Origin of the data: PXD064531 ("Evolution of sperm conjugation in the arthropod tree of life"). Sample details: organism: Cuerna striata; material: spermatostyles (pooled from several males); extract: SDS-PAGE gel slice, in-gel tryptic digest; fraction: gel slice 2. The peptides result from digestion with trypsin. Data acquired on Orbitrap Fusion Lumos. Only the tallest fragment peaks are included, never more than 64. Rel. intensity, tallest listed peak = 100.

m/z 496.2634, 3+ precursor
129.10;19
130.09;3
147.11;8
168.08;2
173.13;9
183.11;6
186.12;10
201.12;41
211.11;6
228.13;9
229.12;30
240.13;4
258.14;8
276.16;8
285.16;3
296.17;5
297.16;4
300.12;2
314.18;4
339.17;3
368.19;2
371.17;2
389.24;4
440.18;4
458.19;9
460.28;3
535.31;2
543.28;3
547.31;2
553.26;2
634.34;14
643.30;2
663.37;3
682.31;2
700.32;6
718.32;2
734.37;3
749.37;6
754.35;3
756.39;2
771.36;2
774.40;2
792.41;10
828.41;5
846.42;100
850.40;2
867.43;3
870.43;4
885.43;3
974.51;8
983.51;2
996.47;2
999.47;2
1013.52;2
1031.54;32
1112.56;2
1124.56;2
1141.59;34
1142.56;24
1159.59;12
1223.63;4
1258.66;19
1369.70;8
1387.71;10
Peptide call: VEVQGKPDSSAIEK, 0.99
Chemical formula: C63H107N17O24 | Share of listed intensity explained: 80% | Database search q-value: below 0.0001 | Precursor neutral mass: 1485.768 Da | Stretches of unproven order: none
Assignments: 129.10 is y1-H2O; 130.09 is y1-NH3; 147.11 is y1; 186.12 is internal-GK; 201.12 is a2; 211.11 is b2-H2O; 228.13 is internal-VQ; 229.12 is b2; 258.14 is y2-H2O; 276.16 is y2; 285.16 is internal-VQG; 300.12 is internal-PDS; 314.18 is internal-QGK; 389.24 is y3; 458.19 is internal-PDSSA; 460.28 is y4; 547.31 is y5; 634.34 is y6; 749.37 is y7; 828.41 is y8-H2O; 846.42 is y8; 974.51 is y9; 1031.54 is y10; 1141.59 is y11-H2O; 1142.56 is y11-NH3; 1159.59 is y11; 1258.66 is y12; 1369.70 is y13-H2O; 1387.71 is y13